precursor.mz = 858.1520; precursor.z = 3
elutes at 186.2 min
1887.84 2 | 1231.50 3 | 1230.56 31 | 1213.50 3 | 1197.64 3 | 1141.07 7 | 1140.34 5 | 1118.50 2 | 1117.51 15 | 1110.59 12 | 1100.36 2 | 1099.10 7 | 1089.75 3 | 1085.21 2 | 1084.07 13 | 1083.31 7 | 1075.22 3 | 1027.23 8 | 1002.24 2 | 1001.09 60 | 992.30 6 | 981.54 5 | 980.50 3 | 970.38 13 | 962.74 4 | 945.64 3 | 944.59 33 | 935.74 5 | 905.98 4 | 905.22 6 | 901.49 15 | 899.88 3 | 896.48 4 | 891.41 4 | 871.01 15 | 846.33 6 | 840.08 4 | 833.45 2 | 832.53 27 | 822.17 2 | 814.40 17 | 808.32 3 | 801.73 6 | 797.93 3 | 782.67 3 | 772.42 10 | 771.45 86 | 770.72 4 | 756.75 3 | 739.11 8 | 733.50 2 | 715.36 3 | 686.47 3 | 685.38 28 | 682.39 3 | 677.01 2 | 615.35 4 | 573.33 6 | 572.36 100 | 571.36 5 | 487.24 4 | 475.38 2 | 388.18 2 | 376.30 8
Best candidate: (tmt)-ASVQGVPLESSNNDIFLPVK(tmt), 99%
PTMs: a TMT 6/10/11-plex tag on the N-terminus and a TMT 6/10/11-plex tag on K20
Elemental formula: C110[13C]8H192N26[15N]2O35
Calculated monoisotopic mass: 2571.4314 Da
Precursor error: +1.1 ppm
Matched intensity: 71%
Cleavages seen: 13 of 19
Source protein: Mis18-binding protein 1 (MIS18BP1, Q6P0N0)
Residues: 182-201
Neutral mass: 2571.434 Da
Order not shown by the fragments: A1-S2, G5-V6, P7-L8, S11-D14
Assigned peaks: 376.30 y1, 388.18 b2, 475.38 y2, 487.24 b3, 572.36 y3, 573.33 y3 iso1, 615.35 b4, 685.38 y4, 686.47 y4 iso1, 771.45 b6, 772.42 b6 iso1, 814.40 b14^2+, 832.53 y5, 833.45 y5 iso1, 871.01 b15^2+, 901.49 y14^2+, 944.59 b16^2+, 970.38 y16-18^2+, 981.54 b8, 1001.09 b17^2+, 1084.07 y18-18^2+, 1099.10 b19^2+, 1110.59 b9, 1197.64 b10, 1887.84 b16

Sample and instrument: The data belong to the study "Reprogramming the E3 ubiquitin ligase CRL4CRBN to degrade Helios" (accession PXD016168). Species sampled: Homo sapiens. Sample conditions: run type: fraction series; strain: Jurkat; material: cells; health: T-cell acute lymphoblastic leukemia cell line; time: 4 hours; tmt channels: vehicle (DMSO) x3, ALV1 1 µM, ALV2 1 µM; fraction: 5. The protease here was trypsin. Measured on Orbitrap Fusion Lumos (CID). Expect fragment mass errors of up to 0.5 m/z.